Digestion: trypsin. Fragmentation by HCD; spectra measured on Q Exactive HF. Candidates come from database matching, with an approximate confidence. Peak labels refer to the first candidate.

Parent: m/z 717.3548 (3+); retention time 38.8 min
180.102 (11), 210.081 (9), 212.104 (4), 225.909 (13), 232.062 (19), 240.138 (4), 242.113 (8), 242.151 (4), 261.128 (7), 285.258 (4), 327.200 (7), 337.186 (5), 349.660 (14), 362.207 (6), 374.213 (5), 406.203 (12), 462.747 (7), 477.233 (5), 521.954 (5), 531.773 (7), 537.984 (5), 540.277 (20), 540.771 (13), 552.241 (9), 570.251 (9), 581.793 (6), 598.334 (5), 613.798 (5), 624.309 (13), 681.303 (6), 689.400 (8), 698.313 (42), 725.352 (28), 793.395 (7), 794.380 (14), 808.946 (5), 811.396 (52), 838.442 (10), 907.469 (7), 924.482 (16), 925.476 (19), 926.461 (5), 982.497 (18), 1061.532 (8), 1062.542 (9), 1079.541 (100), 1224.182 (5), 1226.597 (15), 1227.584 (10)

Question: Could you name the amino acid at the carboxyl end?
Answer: Lysine (K).

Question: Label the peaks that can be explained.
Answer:
ion	m/z
y3	362.207
y4	477.233
y5	624.309
y6	725.352
y7	838.442
y8	925.476
y9	982.497
y10	1079.541
y10 2+	540.277
y11	1226.597
y11 2+	613.798
b2	212.104
b6	570.251
b7	698.313
b8	811.396
b9	924.482
y10-H2O	1061.532
y11-CH4SO 2+	581.793
b6-H2O	552.241
b8-H2O	793.395
b8-NH3	794.380
b9-NH3	907.469
internal-QL	242.151
internal-IM[+15.9949]	261.128
internal-LIM[+15.9949]	374.213
y10-H2O isotope	1062.542

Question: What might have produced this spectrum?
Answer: NPDGSVQLIM[+15.9949]PGSITFDTNK, firm

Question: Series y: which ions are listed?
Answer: y3, y4, y5, y6, y7, y8, y9, y10 and y11.

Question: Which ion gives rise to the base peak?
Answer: m/z 1079.541 is due to y10, that is, the last 10 residues (PGSITFDTNK), charge 1+.